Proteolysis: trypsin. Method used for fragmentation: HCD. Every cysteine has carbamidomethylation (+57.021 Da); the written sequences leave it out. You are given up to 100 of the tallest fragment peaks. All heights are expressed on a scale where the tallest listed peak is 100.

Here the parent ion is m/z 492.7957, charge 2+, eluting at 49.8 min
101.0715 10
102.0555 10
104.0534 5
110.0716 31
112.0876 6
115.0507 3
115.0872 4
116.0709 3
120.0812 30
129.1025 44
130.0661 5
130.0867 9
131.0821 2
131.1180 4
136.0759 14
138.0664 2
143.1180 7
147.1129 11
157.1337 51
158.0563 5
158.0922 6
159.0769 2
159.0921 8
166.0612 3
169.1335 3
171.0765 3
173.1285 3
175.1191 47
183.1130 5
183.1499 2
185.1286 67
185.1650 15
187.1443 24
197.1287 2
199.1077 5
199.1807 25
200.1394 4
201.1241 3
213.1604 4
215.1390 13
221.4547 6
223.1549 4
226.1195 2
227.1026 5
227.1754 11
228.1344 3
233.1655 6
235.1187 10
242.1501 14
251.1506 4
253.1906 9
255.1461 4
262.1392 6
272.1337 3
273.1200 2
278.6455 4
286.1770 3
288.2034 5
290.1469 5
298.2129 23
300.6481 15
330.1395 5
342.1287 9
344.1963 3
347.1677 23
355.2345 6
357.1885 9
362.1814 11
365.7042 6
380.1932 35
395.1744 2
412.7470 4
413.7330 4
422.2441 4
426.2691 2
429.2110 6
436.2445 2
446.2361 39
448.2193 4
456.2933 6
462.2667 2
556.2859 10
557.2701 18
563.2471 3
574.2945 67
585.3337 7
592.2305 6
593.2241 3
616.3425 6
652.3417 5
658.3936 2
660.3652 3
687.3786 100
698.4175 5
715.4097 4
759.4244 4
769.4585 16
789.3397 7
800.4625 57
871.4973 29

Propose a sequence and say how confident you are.
LAILQVGN(+0.98)R [0.99]

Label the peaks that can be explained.
687.38 is y6 | 574.29 is y5 | 185.13 is b2 | 800.46 is y7 | 157.13 is a2 | 175.12 is y1 | 446.24 is y4 | 871.50 is y8 | 199.18 is IL-28 internal | 347.17 is y3 | 298.21 is b3 | 557.27 is y5-17 | 242.15 is LQ internal | 227.18 is IL internal | 101.07 is Q immonium | 355.23 is ILQ internal | 158.09 is y1-17 | 429.21 is y4-17 | 112.09 is R-17 immonium | 330.14 is y3-17 | 290.15 is y2 | 200.14 is QV-28 internal | 272.13 is y2-18 | 228.13 is QV internal | 344.20 is y6^2 | 273.12 is y2-17 | 426.27 is AILQ internal

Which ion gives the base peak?
The peak at m/z 687.3786 is assigned to y6, which represents the last 6 residues (LQVGNR), charge 1+.

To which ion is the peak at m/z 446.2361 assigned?
The peak at m/z 446.2361 is assigned to y4, which represents the last 4 residues (VGNR), charge 1+.

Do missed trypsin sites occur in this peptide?
Missed cleavages: none.

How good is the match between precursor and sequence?
Compared with the calculated m/z (492.7955), the error amounts to +0.5 ppm.